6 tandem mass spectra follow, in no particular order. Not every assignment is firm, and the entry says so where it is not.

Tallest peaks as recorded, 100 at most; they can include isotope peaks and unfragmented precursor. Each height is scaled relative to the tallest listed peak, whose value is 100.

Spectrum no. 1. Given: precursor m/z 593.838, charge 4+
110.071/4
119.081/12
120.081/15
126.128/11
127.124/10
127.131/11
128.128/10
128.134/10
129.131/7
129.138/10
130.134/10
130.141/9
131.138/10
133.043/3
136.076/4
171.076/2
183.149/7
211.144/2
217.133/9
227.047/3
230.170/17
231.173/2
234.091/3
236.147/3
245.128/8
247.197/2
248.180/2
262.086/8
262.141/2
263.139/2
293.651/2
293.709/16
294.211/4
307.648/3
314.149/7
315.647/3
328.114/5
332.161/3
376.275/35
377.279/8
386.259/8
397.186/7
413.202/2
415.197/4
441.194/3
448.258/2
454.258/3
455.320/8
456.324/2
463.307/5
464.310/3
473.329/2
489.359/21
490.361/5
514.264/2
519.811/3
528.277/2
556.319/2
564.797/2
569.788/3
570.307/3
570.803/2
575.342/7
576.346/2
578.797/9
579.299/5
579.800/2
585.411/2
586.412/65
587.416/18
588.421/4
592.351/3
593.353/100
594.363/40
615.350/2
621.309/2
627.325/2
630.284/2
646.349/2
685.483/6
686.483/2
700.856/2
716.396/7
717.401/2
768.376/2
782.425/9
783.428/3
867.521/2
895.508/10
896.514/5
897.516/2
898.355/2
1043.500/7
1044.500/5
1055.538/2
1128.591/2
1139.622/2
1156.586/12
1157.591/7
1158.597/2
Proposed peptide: TC[Carbamidomethyl]PK[TMT6plex]PDDLPFSTVVPLK[TMT6plex]
Match confidence: 99%
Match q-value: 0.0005
Order not fixed by the main ion series: T1-C2, P3-K4, P5-D7, S11-V13
Labelled peaks:
120.08,imm. F
126.13,reporter ion
127.12,reporter ion
127.13,reporter ion
128.13,reporter ion
128.13,reporter ion
129.13,reporter ion
129.14,reporter ion
130.13,reporter ion
130.14,reporter ion
131.14,reporter ion
133.04,imm. C(cam)
183.15,internal-LP-CO
211.14,internal-LP
217.13,internal-PF-CO
230.17,intact tag
231.17,intact tag+i
234.09,a2
245.13,internal-PF
262.09,b2
293.71,y3²⁺
294.21,y3²⁺+i
314.15,internal-PFS-H2O
328.11,internal-PDD
332.16,internal-PFS
376.28,y1
377.28,y1+i
455.32,internal-PK[TMT6plex]
456.32,internal-PK[TMT6plex]+i
489.36,y2
490.36,y2+i
569.79,b8-H2O²⁺
578.80,b8²⁺
579.30,b8²⁺+i
579.80,b8²⁺+2i
586.41,y3
587.42,y3+i
588.42,y3+2i
615.35,internal-C[Carbamidomethyl]PK[TMT6plex]
627.33,b9²⁺
685.48,y4
686.48,y4+i
700.86,b10²⁺
716.40,b4
717.40,b4+i
782.43,internal-PK[TMT6plex]PDD
783.43,internal-PK[TMT6plex]PDD+i
895.51,internal-PK[TMT6plex]PDDL
896.51,internal-PK[TMT6plex]PDDL+i
897.52,internal-PK[TMT6plex]PDDL+2i
1043.50,b7
1044.50,b7+i
1128.59,a8
1156.59,b8
1157.59,b8+i
1158.60,b8+2i

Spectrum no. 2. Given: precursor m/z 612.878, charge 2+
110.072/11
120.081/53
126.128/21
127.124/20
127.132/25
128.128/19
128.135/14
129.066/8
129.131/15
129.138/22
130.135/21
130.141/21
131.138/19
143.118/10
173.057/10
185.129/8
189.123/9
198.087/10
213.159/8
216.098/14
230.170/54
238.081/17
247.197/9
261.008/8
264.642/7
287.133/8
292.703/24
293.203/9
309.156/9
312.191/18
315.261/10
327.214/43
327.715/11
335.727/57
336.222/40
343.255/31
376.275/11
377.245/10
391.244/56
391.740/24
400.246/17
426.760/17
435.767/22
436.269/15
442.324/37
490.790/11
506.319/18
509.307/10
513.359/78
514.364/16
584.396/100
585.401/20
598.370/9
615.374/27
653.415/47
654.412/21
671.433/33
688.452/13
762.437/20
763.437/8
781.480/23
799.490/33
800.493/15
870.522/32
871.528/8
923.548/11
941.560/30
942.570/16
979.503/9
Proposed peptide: unknown

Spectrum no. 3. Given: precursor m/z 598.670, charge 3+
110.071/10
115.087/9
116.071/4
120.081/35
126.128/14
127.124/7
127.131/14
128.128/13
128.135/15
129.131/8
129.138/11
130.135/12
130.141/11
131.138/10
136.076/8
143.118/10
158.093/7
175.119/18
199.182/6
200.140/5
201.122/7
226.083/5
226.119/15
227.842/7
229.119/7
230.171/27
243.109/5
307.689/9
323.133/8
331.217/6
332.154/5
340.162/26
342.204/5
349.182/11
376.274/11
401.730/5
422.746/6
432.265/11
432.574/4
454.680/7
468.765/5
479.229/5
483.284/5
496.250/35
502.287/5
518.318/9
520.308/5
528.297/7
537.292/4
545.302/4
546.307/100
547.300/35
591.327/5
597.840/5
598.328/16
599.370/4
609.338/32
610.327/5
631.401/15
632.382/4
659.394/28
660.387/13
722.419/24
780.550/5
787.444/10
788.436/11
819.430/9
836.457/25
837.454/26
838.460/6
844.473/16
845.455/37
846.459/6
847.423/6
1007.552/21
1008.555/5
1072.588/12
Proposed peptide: [TMT6plex]-TTNIQGIN[Deamidated]LLFSSR
Match confidence: 85%
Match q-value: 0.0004
Order not fixed by the main ion series: none
Labelled peaks:
120.08,imm. F
126.13,reporter ion
127.12,reporter ion
127.13,reporter ion
128.13,reporter ion
128.14,reporter ion
129.13,reporter ion
129.14,reporter ion
130.14,reporter ion
130.14,reporter ion
131.14,reporter ion
158.09,y1-NH3
175.12,y1
201.12,internal-IN[Deamidated]-CO
229.12,internal-IN[Deamidated]
230.17,intact tag
331.22,b1
332.15,y3-NH3
342.20,internal-IN[Deamidated]L
349.18,y3
432.27,b2
479.23,y4-NH3
496.25,y4
518.32,a3
528.30,b3-H2O
546.31,b3
591.33,y5-H2O
609.34,y5
631.40,a4
659.39,b4
722.42,y6
787.44,b5
819.43,y7-H2O
837.45,y7
838.46,y7+i
844.47,b6
1007.55,y9
1008.56,y9+i
1072.59,b8

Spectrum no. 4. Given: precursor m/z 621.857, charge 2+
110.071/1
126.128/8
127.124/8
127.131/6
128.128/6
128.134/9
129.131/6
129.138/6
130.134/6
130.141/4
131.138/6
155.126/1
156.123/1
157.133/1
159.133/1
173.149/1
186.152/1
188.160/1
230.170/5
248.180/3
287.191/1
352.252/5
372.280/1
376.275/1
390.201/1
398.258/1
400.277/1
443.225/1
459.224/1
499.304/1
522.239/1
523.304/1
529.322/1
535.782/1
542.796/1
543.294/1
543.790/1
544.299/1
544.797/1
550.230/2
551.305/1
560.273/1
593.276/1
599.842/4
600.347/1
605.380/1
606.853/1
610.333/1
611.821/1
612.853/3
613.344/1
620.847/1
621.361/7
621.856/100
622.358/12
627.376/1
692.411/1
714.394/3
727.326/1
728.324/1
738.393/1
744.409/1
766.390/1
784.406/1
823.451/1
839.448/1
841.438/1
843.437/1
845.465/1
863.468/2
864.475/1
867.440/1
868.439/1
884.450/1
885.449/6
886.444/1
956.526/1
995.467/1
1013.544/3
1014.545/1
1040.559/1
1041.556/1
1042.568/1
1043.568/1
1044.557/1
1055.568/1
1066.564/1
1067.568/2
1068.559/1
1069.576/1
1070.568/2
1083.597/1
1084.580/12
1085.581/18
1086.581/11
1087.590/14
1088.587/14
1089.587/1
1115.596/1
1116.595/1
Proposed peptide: [TMT6plex]-GLESQTK[TMT6plex] plus a sodium ion in place of a proton (+21.982 Da), site not determined
Match confidence: 40%
Labelled peaks:
126.13,reporter ion
127.12,reporter ion
127.13,reporter ion
128.13,reporter ion
128.13,reporter ion
129.13,reporter ion
129.14,reporter ion
130.13,reporter ion
130.14,reporter ion
131.14,reporter ion
230.17,intact tag
287.19,b1
372.28,a2
376.28,y1
400.28,b2
523.30,a3
551.31,b3
605.38,y3
612.85,p-H2O²⁺
613.34,p-NH3²⁺
621.86,p²⁺
622.36,p²⁺+i
692.41,y4
738.39,a5
766.39,b5
839.45,a6
843.44,y5
867.44,b6
868.44,b6+i
956.53,y6

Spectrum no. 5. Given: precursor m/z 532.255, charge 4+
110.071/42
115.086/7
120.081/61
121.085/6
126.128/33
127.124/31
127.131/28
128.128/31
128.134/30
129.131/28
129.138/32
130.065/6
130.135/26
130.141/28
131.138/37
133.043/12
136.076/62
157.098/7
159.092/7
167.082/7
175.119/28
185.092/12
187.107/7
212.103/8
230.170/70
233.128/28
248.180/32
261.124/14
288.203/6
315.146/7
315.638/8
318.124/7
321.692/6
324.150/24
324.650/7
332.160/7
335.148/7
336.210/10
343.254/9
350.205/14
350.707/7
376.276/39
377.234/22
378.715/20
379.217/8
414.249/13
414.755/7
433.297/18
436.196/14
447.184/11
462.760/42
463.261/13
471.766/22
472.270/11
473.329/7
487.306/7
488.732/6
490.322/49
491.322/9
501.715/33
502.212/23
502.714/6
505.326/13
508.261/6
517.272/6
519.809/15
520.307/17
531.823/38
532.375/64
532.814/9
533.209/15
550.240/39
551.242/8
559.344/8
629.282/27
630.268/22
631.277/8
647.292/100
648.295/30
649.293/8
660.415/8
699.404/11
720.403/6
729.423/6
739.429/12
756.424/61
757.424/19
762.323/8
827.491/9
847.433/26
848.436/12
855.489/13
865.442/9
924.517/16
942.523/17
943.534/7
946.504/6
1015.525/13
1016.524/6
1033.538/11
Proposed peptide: [TMT6plex]-FLC[Carbamidomethyl]T[Dehydrated]GGVSPYADPNTC[Carbamidomethyl]R
Match confidence: 75%
Other possibilities: [TMT6plex]-FLC[Carbamidomethyl]TGGVS[Dehydrated]PYADPNTC[Carbamidomethyl]R, 5%
Labelled peaks (best match):
120.08,imm. F
121.09,imm. F+i
126.13,reporter ion
127.12,reporter ion
127.13,reporter ion
128.13,reporter ion
128.13,reporter ion
129.13,reporter ion
129.14,reporter ion
130.14,reporter ion
130.14,reporter ion
131.14,reporter ion
133.04,imm. C(cam)
136.08,imm. Y
175.12,y1
230.17,intact tag
315.15,y5-H2O²⁺
315.64,y5-NH3²⁺
318.12,y2-NH3
324.15,y5²⁺
324.65,y5²⁺+i
332.16,internal-PYA
335.15,y2
377.23,b1
436.20,y3
447.18,internal-PYAD
490.32,b2
491.32,b2+i
550.24,y4
551.24,y4+i
629.28,y5-H2O
630.27,y5-NH3
631.28,y5-NH3+i
647.29,y5
648.30,y5+i
649.29,y5+2i
762.32,y6
847.43,b6
848.44,b6+i
946.50,b7
1015.53,b8-H2O
1016.52,b8-H2O+i
1033.54,b8

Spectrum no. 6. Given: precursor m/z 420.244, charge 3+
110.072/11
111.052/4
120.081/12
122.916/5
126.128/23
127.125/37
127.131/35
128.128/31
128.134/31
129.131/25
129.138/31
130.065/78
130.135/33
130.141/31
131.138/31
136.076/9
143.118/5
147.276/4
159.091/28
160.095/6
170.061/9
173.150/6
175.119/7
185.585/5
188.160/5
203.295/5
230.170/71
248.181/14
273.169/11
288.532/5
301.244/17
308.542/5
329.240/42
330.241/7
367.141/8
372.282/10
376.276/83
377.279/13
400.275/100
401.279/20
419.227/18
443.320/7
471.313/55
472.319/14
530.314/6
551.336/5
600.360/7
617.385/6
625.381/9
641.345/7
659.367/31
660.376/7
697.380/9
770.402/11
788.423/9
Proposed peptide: [TMT6plex]-VAAED[Dehydrated]WK[TMT6plex]
Match confidence: 90%
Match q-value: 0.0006
Order not fixed by the main ion series: none
Labelled peaks:
126.13,reporter ion
127.13,reporter ion
127.13,reporter ion
128.13,reporter ion
128.13,reporter ion
129.13,reporter ion
129.14,reporter ion
130.14,reporter ion
130.14,reporter ion
131.14,reporter ion
159.09,imm. W
160.10,imm. W+i
230.17,intact tag
273.17,y2-NH3²⁺
301.24,a1
329.24,b1
330.24,b1+i
372.28,a2
376.28,y1
377.28,y1+i
400.28,b2
401.28,b2+i
443.32,a3
471.31,b3
472.32,b3+i
600.36,b4
659.37,y3
660.38,y3+i
697.38,b5
770.40,y4-H2O
788.42,y4

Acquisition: This one is from Homo sapiens. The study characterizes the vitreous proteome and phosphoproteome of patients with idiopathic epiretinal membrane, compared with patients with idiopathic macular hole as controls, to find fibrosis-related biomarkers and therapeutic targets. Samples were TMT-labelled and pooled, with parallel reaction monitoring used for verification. Sample details: material: vitreous humor. Peptides were produced with trypsin as the protease. The peptide ions were fragmented by HCD; the mass spectrometer was Orbitrap Exploris 480.